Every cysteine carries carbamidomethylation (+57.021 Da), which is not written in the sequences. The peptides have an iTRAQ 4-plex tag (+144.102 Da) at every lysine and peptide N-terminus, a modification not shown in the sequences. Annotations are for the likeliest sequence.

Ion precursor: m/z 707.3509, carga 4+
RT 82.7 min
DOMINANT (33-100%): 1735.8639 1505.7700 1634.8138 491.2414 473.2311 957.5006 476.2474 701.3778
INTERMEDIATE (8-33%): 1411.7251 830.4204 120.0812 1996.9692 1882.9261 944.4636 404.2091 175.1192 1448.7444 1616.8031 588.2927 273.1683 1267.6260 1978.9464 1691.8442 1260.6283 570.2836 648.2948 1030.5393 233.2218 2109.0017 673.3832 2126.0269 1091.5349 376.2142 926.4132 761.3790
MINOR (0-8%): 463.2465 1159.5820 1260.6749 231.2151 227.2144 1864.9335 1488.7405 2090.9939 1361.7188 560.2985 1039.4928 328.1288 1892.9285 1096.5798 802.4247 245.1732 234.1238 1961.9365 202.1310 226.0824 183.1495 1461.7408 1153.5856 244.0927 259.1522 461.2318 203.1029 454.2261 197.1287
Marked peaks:
m/z 175.1192: y1 +R
m/z 476.2474: y4 +TAE
m/z 648.2948: y6 +GD
m/z 761.3790: y7 +I
m/z 957.5006: y9 +PV
m/z 1260.6749: y11 +FR
m/z 1361.7188: y12 +T
m/z 1448.7444: y13 +S
m/z 1505.7700: y14 +G
m/z 1634.8138: y15 +E
m/z 1735.8639: y16 +T
m/z 1882.9261: y17 +F
m/z 1996.9692: y18 +N
m/z 2126.0269: y19 +E
m/z 202.1310: b1 +G
m/z 273.1683: b2 +A
m/z 404.2091: b3 +M
m/z 491.2414: b4 +S
m/z 588.2927: b5 +P
m/z 701.3778: b6 +L
m/z 830.4204: b7 +E
m/z 944.4636: b8 +N
m/z 1091.5349: b9 +F
m/z 1096.5798: y10-17
m/z 1488.7405: y14-17
m/z 1616.8031: y15-18
m/z 1864.9335: y17-18
m/z 1978.9464: y18-18
m/z 2109.0017: y19-17
m/z 1159.5820: y21-18^2
m/z 473.2311: b4-18
m/z 570.2836: b5-18
m/z 245.1732: a2
m/z 376.2142: a3
m/z 463.2465: a4
m/z 560.2985: a5
m/z 673.3832: a6
m/z 802.4247: a7
m/z 197.1287: int. PV
m/z 226.0824: int. EN-18
m/z 244.0927: int. EN
m/z 120.0812: immonium F
Putative peptide: GAMSPLENFTEGSTFRPVIGDTAER
Confidence: 0.99
Could also be: none
PTMs: only the fixed ones | Formula: C119[13C]3H192N33[15N]O41S | Monoisotopic mass: 2825.3776 Da | Precursor error: -1.1 ppm | Matched intensity: 85% | Bond coverage: 19 of 24 | Measured neutral mass: 2825.374 Da

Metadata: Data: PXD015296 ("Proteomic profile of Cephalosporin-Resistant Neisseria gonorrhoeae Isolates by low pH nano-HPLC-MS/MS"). Sample source (organism): Neisseria gonorrhoeae. Recorded for this sample: material: cells; medium: GC agar; time: 20 h growth; extract: whole-cell lysate, tryptic peptides; itraq channels: reference strain ATCC 49226 (114) and three cephalosporin-resistant clinical isolates (115, 116, 117). Digestion: trypsin. Instrument | Q Exactive.